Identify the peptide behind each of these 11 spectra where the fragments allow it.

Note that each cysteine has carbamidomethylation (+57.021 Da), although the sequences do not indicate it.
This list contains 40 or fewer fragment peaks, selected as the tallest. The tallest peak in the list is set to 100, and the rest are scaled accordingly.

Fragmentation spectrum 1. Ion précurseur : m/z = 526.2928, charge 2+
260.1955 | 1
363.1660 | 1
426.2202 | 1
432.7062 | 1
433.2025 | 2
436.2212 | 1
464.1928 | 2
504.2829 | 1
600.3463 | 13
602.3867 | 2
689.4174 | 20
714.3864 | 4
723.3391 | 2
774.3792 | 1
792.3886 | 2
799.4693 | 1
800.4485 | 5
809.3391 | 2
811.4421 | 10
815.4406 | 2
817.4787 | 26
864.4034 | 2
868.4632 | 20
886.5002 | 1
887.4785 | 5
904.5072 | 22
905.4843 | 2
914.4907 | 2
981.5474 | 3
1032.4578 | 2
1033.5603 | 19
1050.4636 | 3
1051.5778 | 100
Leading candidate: FSQSK[hydroxyisobutyryl]QLK
Confidence: 85%
Other candidates: something else, probability 15%
Matched intensity: 65%
Bonds covered: 5 of 7
Labelled peaks: [(1051.5778, "prec"), (817.4787, "y(6)"), (904.5072, "y(7)"), (689.4174, "y(5)"), (800.4485, "y(6)-17"), (602.3867, "y(4)"), (792.3886, "b(6)"), (799.4693, "y(6)-18"), (774.3792, "b(6)-18"), (886.5002, "y(7)-18"), (260.1955, "y(2)"), (363.1660, "b(3)")]

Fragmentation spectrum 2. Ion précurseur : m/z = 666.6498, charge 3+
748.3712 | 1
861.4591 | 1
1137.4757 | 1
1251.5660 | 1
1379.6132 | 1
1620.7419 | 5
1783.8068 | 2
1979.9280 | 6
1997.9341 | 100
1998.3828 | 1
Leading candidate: K[hydroxyisobutyryl]YDTDHSGFIETEELK
Confidence: 40%
Other candidates: something else, probability 60%
Labelled peaks: [(1997.9341, "prec"), (1620.7419, "y(14)"), (1783.8068, "y(15)"), (1379.6132, "b(11)"), (748.3712, "y(6)"), (861.4591, "y(7)")]

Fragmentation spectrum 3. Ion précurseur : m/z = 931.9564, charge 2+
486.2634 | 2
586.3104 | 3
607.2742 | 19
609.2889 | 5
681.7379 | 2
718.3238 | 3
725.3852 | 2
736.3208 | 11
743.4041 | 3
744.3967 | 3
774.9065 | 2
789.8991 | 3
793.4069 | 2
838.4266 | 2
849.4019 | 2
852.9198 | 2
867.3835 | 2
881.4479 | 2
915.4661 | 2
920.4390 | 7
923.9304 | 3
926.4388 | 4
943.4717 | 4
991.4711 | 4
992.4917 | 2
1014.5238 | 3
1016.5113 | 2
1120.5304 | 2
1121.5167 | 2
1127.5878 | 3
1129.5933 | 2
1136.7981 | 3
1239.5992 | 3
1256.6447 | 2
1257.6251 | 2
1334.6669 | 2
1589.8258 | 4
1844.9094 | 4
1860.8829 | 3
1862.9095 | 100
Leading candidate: TGQELK[hydroxyisobutyryl]EAALEPSM[Oxidation]EK
Confidence: 90%
Matched intensity: 77%
Bonds covered: 9 of 15
Labelled peaks: [(1862.9095, "prec"), (607.2742, "y(5)"), (736.3208, "y(6)"), (920.4390, "y(8)"), (943.4717, "b(8)"), (991.4711, "y(9)"), (926.4388, "b(8)-17"), (1014.5238, "b(9)"), (1127.5878, "b(10)"), (743.4041, "b(6)"), (1239.5992, "b(11)-17"), (586.3104, "int ELK[hydroxyisobutyryl]E"), (725.3852, "b(6)-18"), (881.4479, "y(15)^2+"), (1120.5304, "y(10)"), (1256.6447, "b(11)"), (1334.6669, "y(11)"), (849.4019, "y(7)"), (852.9198, "y(14)^2+")]

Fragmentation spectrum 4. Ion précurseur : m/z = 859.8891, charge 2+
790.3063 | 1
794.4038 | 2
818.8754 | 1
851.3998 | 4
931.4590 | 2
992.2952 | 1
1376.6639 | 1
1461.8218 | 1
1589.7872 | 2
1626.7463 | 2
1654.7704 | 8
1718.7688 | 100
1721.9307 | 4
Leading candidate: M[Oxidation]MTGGFFHK[hydroxyisobutyryl]EEFR
Confidence: 25%
Other candidates: MM[Oxidation]TGGFFHK[hydroxyisobutyryl]EEFR, probability 15%; something else, probability 60%
Localization is not certain.
Labelled peaks, taking the likeliest candidate: [(1718.7688, "prec"), (931.4590, "y(6)"), (794.4038, "y(5)")]

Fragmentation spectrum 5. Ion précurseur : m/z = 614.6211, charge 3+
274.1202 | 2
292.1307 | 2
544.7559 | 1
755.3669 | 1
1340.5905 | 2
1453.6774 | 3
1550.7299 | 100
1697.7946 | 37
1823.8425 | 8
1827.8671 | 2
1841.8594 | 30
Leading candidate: GSFPLDHFGECK[hydroxyisobutyryl]SFK
Confidence: 35%
Other candidates: something else, probability 65%
Labelled peaks: [(1550.7299, "y(12)"), (1697.7946, "y(13)"), (1841.8594, "prec"), (1453.6774, "y(11)"), (274.1202, "b(3)-18"), (292.1307, "b(3)"), (1340.5905, "y(10)"), (544.7559, "y(8)^2+"), (755.3669, "y(5)")]

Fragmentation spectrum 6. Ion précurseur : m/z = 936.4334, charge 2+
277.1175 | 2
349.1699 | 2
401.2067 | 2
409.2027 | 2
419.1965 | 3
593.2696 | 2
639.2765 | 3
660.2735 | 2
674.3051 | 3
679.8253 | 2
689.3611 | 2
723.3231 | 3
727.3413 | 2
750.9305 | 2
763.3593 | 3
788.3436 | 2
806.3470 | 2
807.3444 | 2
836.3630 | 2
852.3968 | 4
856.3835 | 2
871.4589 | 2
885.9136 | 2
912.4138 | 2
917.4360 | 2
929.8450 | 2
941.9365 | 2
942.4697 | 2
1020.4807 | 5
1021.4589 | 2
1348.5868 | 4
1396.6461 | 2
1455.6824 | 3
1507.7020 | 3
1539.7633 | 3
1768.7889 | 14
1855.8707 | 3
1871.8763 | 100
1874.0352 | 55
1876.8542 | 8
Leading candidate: EFAAGYNVK[hydroxyisobutyryl]FDM[Oxidation]YSK
Confidence: 35%
Other candidates: something else, probability 65%
Labelled peaks: [(1871.8763, "prec"), (1020.4807, "y(7)"), (852.3968, "b(8)"), (419.1965, "b(4)"), (639.2765, "b(6)"), (1507.7020, "y(12)-17"), (277.1175, "b(2)"), (727.3413, "y(11)^2+"), (788.3436, "y(6)-18"), (806.3470, "y(6)"), (1396.6461, "y(10)")]

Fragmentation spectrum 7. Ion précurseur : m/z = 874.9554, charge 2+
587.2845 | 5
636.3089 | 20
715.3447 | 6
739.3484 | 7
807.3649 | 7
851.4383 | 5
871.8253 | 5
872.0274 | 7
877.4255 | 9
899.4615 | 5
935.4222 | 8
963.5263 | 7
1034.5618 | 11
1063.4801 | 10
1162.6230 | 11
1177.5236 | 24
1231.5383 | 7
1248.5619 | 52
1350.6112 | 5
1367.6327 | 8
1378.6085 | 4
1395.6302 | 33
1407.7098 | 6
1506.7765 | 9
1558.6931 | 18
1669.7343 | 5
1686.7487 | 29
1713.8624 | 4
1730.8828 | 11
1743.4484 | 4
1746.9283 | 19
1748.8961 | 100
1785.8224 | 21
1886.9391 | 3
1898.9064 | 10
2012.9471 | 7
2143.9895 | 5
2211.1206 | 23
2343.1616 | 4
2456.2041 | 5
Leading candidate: LEVNMQALK[hydroxyisobutyryl]GQFER
Confidence: 90%
Matched intensity: 34%
Bonds covered: 7 of 13
Labelled peaks: [(1748.8961, "prec"), (636.3089, "y(5)"), (1034.5618, "y(8)"), (1162.6230, "y(9)"), (1506.7765, "y(12)"), (963.5263, "y(7)"), (1407.7098, "y(11)"), (715.3447, "b(6)"), (899.4615, "b(8)"), (587.2845, "b(5)")]

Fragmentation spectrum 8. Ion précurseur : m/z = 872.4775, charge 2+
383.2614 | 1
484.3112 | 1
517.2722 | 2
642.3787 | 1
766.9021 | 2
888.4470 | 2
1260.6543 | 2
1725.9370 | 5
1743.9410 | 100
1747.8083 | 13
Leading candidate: LVGLTGTK[hydroxyisobutyryl]EEIDGVAR
Confidence: 40%
Other candidates: something else, probability 60%
Labelled peaks: [(1743.9410, "prec"), (517.2722, "y(5)"), (888.4470, "y(8)"), (1260.6543, "y(11)"), (484.3112, "b(5)"), (383.2614, "b(4)"), (642.3787, "b(7)")]

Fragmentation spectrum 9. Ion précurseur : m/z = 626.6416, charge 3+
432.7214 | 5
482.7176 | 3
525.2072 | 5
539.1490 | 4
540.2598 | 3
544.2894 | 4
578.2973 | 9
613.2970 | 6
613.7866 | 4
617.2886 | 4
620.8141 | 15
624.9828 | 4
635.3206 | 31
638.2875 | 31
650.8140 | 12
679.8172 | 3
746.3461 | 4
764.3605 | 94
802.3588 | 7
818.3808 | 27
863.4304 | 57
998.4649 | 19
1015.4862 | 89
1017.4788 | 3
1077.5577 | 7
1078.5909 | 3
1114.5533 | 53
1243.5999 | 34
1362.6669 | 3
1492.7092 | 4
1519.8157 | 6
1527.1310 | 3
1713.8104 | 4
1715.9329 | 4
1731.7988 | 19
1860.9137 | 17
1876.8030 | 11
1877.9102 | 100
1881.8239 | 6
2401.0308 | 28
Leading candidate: DHASNIYK[hydroxyisobutyryl]VEGGCITK
Confidence: 90%
Matched intensity: 79%
Bonds covered: 8 of 15
Labelled peaks: [(1877.9102, "prec"), (764.3605, "y(7)"), (1015.4862, "b(8)"), (863.4304, "y(8)"), (1114.5533, "b(9)"), (1243.5999, "b(10)"), (635.3206, "y(6)"), (638.2875, "b(6)"), (1731.7988, "b(15)"), (998.4649, "b(8)-17"), (620.8141, "y(10)^2+"), (650.8140, "b(11)^2+"), (578.2973, "y(5)"), (1077.5577, "y(9)"), (613.2970, "b(10)-18^2+"), (525.2072, "b(5)"), (1713.8104, "b(15)-18"), (613.7866, "b(10)-17^2+"), (746.3461, "y(7)-18")]

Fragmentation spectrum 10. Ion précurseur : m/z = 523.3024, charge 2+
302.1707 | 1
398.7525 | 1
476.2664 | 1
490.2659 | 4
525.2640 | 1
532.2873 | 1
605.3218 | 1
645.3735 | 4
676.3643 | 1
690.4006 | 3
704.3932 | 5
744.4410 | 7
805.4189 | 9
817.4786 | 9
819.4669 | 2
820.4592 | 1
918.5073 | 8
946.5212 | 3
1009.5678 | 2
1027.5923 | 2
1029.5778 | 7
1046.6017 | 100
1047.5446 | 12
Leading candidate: VEIK[hydroxyisobutyryl]ESVR
Confidence: 40%
Other candidates: something else, probability 60%
Labelled peaks: [(817.4786, "y(6)"), (704.3932, "y(5)"), (490.2659, "y(4)"), (946.5212, "y(7)")]

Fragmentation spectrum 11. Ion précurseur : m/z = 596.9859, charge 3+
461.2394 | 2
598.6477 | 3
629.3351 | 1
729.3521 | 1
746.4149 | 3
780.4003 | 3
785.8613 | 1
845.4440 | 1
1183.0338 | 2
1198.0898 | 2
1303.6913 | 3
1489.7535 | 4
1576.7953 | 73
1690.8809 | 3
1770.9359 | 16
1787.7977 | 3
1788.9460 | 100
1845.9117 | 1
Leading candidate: VLSGEDKSNIK[hydroxyisobutyryl]AAWGK
Confidence: 40%
Other candidates: something else, probability 60%
Labelled peaks: [(1788.9460, "prec"), (1576.7953, "y(14)"), (1489.7535, "y(13)"), (746.4149, "y(6)"), (1303.6913, "y(11)"), (845.4440, "y(15)^2+"), (629.3351, "b(11)^2+")]

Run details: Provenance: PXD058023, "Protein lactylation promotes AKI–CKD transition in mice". The analysed material came from Mus musculus. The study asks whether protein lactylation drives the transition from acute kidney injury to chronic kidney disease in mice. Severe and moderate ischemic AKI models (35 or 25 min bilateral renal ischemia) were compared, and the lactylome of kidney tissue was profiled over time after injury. Cleaved with trypsin. These spectra were measured on timsTOF Pro. Fragment peaks have been charge-reduced to 1+ wherever their charge could be determined.